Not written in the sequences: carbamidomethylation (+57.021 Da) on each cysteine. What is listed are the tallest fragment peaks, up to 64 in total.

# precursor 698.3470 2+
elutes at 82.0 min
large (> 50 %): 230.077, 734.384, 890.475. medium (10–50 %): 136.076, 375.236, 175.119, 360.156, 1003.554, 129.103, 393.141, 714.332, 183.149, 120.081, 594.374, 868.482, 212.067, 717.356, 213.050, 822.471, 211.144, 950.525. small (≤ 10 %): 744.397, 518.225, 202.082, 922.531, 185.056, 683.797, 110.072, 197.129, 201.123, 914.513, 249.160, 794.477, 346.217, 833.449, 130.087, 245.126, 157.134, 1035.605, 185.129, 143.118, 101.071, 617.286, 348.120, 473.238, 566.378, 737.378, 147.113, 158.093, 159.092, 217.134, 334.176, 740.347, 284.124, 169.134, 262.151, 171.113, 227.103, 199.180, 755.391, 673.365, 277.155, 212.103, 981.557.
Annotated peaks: Imm-F 120.081; Imm-Y 136.076; LG-CO internal 143.118; y_1-NH3 158.093; VP-CO internal 169.134; LG internal 171.113; y_1 175.119; VP internal 197.129; LS internal 201.123; a_2 202.082; b_2-H2O 212.067; b_2-NH3 213.050; b_2 230.077; y_2-NH3 245.126; YL-CO internal 249.160; y_2 262.151; YL internal 277.155; YLG internal 334.176; PFD internal 360.156; y_3 375.236; b_3 393.141; y_4-NH3 473.238; y_6-NH3 717.356; y_6 734.384; y_7 833.449; y_8 890.475; y_9 1003.554
Top candidate: DNYLGVPFDLSR [99%]
Modifications: none | Explained intensity: 65% | Residues whose order the peaks leave open: D1-N2, P7-D9
Probably co-isolated: KPEIDATLIAEGIAQQLER, 3+, precursor 699.05. Ions: y_5 673.365; y_6 744.397; b_7 755.391; b_8 868.482; y_8 914.513; b_9 981.557

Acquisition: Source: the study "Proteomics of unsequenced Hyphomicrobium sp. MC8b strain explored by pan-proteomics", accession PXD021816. Species: Hyphomicrobium sp. MC8b. Proteolysis was carried out with trypsin. Note that the instrument was Q Exactive HF.